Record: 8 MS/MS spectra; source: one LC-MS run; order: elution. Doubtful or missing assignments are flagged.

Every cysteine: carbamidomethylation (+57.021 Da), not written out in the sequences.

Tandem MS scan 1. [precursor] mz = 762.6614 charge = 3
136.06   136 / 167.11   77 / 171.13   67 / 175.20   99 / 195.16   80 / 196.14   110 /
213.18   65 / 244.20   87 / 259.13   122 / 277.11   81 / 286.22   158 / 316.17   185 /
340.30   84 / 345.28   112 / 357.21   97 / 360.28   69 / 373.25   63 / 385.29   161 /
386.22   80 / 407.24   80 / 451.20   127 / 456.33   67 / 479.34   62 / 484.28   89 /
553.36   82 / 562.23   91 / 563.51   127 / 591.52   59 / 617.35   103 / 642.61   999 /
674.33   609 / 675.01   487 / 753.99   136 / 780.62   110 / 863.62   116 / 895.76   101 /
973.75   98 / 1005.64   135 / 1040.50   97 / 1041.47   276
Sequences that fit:
#1 EM(+15.99)GYTEPDPRDDLSGM(+15.99)DVAR	90%
Ions assigned: y12++ at 674.33, b3-H2O+ at 316.17, imm. Y at 136.06, y18++ at 1005.64, b2-H2O+ at 259.13, y3+ at 345.28, y14++ at 780.62, y16++ at 895.76, y1+ at 175.20, b2+ at 277.11, b4-H2O+ at 479.34

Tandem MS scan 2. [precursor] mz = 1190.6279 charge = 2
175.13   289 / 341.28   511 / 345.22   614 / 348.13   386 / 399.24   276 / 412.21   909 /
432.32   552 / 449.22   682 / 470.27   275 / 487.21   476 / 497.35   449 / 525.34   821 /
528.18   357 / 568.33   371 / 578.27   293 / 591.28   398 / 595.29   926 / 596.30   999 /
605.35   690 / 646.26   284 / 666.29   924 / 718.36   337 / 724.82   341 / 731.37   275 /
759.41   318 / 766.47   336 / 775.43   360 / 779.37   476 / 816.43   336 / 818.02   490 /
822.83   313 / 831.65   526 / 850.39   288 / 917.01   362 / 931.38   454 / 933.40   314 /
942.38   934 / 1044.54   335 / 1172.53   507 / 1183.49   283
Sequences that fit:
#1 RLEEGLEDGLAHQTLLGVTGSGK	99%
Ions assigned: b8+ at 942.38, y7+ at 605.35, y5+ at 449.22, y9+ at 831.65, y4+ at 348.13, b5-NH3+ at 568.33, b4+ at 528.18, y8+ at 718.36, b11+ at 1183.49, b3+ at 399.24

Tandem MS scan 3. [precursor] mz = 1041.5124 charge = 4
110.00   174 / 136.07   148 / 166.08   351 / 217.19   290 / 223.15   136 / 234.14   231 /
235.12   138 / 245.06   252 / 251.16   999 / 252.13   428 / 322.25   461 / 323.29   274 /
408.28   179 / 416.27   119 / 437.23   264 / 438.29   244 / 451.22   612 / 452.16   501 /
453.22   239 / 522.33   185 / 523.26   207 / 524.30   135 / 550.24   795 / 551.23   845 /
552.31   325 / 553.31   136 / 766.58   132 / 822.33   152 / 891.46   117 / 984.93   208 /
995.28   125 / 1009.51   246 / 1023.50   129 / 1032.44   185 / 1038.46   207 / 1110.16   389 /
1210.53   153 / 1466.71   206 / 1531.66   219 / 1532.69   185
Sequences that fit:
#1 YPTAGSSSASEAQPFYVNSPYGITLAHNGNLTNAHELRK	60%
Ions assigned: y20++ at 1110.16, b4++ at 217.19, b11+ at 1038.46, imm. H at 110.00, y22++ at 1210.53, b9+ at 822.33, imm. Y at 136.07, y3+ at 416.27, b10-H2O+ at 891.46

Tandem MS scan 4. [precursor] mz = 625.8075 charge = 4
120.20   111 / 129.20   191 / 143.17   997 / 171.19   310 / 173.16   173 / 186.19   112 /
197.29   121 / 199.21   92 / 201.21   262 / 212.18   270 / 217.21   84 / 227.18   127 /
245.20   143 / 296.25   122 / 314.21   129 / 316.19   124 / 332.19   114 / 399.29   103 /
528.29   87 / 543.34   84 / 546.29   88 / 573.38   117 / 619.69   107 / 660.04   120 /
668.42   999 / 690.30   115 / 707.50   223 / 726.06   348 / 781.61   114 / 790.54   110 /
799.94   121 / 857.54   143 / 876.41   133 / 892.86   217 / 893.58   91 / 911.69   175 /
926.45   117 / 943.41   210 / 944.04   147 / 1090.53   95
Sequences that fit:
#1 GIEDSLTADGKPLLDVWM(+15.99)SHGDK	90%
Ions assigned: a2+ at 143.17, b2+ at 171.19, y12++ at 707.50, y16++ at 892.86, y17++ at 943.41, y1-H2O+ at 129.20, y2-NH3+ at 245.20, y15++ at 857.54, y7+ at 876.41, y14++ at 799.94, y6+ at 690.30, y9+ at 1090.53, y5+ at 543.34

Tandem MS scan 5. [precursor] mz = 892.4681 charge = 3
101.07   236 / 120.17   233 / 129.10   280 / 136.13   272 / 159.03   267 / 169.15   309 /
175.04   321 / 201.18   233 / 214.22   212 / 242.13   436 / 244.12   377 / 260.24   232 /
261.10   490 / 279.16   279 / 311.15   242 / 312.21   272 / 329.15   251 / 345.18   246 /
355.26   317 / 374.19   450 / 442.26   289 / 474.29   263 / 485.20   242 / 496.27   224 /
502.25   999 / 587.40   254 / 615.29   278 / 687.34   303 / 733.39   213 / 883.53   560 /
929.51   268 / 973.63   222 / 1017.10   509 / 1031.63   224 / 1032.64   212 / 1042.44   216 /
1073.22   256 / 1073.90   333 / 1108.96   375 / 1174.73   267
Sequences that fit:
#1 LSQMAIAELREETGDNALQFIAVR	90%
Ions assigned: y20++ at 1108.96, y1+ at 175.04, b4-H2O+ at 442.26, b3-NH3+ at 312.21, a9+ at 929.51, y19++ at 1073.22, y5-H2O+ at 587.40, b3+ at 329.15, y3+ at 345.18, b3-H2O+ at 311.15, b2++ at 101.07, b2+ at 201.18, imm. F at 120.17, y9+ at 1031.63, y6+ at 733.39

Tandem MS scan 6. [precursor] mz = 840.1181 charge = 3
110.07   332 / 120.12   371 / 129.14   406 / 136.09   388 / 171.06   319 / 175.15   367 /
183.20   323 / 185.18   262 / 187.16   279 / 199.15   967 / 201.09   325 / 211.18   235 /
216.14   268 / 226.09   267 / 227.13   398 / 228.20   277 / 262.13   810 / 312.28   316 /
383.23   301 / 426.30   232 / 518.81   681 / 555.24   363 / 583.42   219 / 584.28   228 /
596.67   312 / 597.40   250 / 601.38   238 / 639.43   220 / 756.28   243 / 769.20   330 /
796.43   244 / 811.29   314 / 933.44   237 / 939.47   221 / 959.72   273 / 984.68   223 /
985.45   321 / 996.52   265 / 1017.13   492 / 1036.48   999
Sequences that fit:
#1 IIPLTNETILNLM(+15.99)PQAEIDAHR	90%
Ions assigned: y9+ at 1036.48, a2+ at 199.15, y9++ at 518.81, b2+ at 227.13, y1+ at 175.15, imm. H at 110.07, y2+ at 312.28, y7+ at 811.29, y3+ at 383.23, y8+ at 939.47

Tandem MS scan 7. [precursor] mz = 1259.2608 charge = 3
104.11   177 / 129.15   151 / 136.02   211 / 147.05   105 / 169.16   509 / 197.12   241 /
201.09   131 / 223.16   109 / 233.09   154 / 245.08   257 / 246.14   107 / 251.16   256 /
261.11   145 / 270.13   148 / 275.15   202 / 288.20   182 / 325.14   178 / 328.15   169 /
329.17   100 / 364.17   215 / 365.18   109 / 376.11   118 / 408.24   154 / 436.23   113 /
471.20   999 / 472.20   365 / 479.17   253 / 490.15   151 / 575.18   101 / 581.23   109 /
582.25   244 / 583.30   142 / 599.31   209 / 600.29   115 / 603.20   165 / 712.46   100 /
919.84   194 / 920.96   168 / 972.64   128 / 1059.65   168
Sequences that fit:
#1 YSMPVPM(+15.99)MNIINGGEHADNNVDIQEFMIQPVGAK	25%
#2 YSMPVPMM(+15.99)NIINGGEHADNNVDIQEFMIQPVGAK	20%
#3 YSMPVPMMNIINGGEHADNNVDIQEFM(+15.99)IQPVGAK	15%
Localization is not certain.
Ions assigned (first sequence): y5+ at 471.20, y5+ iso1 at 472.20, b2+ at 251.16, b4+ at 479.17, y6-NH3+ at 582.25, b3-H2O+ at 364.17, imm. Y at 136.02, y6+ at 599.31, y3+ at 275.15, imm. M at 104.11, b2-H2O+ at 233.09, y2-NH3+ at 201.09, y6-H2O+ at 581.23, a2+ at 223.16, y1+ at 147.05, y7+ at 712.46

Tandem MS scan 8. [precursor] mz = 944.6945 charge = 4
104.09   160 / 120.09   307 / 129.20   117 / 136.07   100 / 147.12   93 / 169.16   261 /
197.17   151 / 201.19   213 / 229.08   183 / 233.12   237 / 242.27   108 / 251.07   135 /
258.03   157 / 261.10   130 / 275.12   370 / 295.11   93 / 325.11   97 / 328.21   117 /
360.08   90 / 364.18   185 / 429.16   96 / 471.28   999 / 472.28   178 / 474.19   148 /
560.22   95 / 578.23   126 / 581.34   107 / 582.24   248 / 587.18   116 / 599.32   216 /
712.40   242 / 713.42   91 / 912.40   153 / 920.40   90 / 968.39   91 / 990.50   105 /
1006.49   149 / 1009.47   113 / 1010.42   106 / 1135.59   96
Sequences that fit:
#1 YSMPVPMMNIINGGEHADNNVDIQEFM(+15.99)IQPVGAK	70%
#2 YSMPVPMM(+15.99)NIINGGEHADNNVDIQEFMIQPVGAK	10%
#3 YSMPVPM(+15.99)MNIINGGEHADNNVDIQEFMIQPVGAK	10%
Localization is not certain.
Ions assigned (first sequence): y5+ at 471.28, y3+ at 275.12, imm. F at 120.09, y7+ at 712.40, b2-H2O+ at 233.12, y6+ at 599.32, y2-NH3+ at 201.19, b3-H2O+ at 364.18, y5+ iso1 at 472.28, imm. M at 104.09, y3-NH3+ at 258.03, y9+ at 1006.49, b2+ at 251.07, b5+ at 578.23, y6-H2O+ at 581.34, imm. Y at 136.07, y10+ at 1135.59, b5-H2O+ at 560.22, y1+ at 147.12, y7+ iso1 at 713.42

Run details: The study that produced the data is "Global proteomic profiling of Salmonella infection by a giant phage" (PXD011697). Sampled organism(s): Salmonella phage SPN3US. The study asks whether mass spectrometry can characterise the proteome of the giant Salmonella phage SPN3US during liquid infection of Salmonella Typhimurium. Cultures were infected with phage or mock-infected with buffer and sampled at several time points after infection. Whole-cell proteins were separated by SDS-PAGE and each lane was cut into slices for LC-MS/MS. Sample details: material: cells; medium: M9CA medium with glucose. Proteins were proteolysed with trypsin. Instrument: Orbitrap Fusion Lumos. MS2 resolution: low (0.5 m/z tolerance).